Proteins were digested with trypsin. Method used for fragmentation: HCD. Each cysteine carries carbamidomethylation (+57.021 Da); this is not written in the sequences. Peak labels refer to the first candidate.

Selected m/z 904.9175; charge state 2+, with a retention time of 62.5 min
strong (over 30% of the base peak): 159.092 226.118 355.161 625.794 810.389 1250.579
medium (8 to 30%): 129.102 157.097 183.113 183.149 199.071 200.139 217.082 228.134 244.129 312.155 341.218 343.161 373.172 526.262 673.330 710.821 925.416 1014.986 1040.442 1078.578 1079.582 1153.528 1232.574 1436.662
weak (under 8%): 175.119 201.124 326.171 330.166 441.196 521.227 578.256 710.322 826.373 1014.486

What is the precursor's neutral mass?
The m/z less the proton mass (1.00728), all multiplied by 2, is 1807.820 Da.

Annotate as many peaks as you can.
175.119 = y1, 526.262 = y4, 673.330 = y5, 810.389 = y6, 925.416 = y7, 1040.442 = y8, 1153.528 = y9, 1250.579 = y10, 625.794 = y10++, 1436.662 = y11, 157.097 = b1, 244.129 = b2, 373.172 = b3, 1232.574 = y10-H2O, 710.322 = y11-NH3++, 226.118 = b2-H2O, 355.161 = b3-H2O, 129.102 = a1, 199.071 = int. SE-H2O, 217.082 = int. SE, 326.171 = int. PID, 441.196 = int. PIDD, 578.256 = int. PIDDH, 159.092 = Imm-W, 710.821 = y11-NH3++ isotope

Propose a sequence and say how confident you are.
(carb)-ISEWPIDDHFTYSR (0.99)

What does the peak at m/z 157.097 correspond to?
Ion: b1. m/z: 157.097. Corresponds to the first residue (I), charge 1+.

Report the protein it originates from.
Lymphocyte antigen 75 (LY75, O60449), residues 877 to 890.

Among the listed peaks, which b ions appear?
b1, b2 and b3.

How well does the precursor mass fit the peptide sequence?
That is an error of +2.1 ppm, since the calculated m/z is 904.9156.